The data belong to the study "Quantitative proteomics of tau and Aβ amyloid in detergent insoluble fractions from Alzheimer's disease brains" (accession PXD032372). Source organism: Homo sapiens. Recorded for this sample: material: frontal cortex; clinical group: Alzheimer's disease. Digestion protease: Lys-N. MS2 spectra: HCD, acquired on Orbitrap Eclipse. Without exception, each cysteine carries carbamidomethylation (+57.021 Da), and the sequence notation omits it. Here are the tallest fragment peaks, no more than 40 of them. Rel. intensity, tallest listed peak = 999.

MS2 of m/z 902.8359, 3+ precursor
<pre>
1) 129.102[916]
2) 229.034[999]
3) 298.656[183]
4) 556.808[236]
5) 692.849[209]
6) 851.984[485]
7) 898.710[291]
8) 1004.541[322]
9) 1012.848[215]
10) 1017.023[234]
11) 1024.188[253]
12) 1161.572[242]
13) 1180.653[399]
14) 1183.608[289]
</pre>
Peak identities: y9 (1004.541); y24++ (1183.608); b18++ (851.984); b24++ (1180.653)
Possible identities:
* KLVGGTTPGKGGQTHLGLPVFNTVKEA (confidence 0.60)
Neutral mass: 2705.486 Da